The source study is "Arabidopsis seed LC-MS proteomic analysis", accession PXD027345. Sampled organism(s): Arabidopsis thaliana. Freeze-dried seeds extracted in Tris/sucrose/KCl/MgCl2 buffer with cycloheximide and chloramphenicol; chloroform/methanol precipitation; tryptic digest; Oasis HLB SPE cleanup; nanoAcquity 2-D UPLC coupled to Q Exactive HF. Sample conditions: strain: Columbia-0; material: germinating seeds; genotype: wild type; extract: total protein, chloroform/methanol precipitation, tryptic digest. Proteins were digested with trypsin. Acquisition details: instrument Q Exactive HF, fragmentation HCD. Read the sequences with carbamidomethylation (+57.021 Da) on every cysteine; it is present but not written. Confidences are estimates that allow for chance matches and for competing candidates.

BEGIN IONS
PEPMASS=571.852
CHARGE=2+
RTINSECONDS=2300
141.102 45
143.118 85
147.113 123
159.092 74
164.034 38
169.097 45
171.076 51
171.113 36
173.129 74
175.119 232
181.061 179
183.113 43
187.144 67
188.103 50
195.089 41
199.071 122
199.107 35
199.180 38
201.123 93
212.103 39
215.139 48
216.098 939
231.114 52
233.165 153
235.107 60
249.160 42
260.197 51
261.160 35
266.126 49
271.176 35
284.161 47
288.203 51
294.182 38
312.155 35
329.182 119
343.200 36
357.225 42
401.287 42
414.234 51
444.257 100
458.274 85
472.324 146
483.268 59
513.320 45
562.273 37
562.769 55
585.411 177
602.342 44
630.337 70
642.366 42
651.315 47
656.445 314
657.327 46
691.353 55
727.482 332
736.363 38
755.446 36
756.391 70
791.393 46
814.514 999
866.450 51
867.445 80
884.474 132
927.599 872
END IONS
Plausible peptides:
1. SQLSAAIAIIR: uncertain, 50%
2. SQLSAALAIIR: uncertain, 50%
Annotated peaks (first sequence): 175.119 is y1, 288.203 is y2, 401.287 is y3, 472.324 is y4, 585.411 is y5, 656.445 is y6, 727.482 is y7, 814.514 is y8, 927.599 is y9, 216.098 is b2, 329.182 is b3, 271.176 is y2-NH3, 199.071 is b2-NH3, 312.155 is b3-NH3, 188.103 is a2, 173.129 is internal LS-CO, 183.113 is internal LS-H2O, 201.123 is internal LS, 343.200 is internal LSAA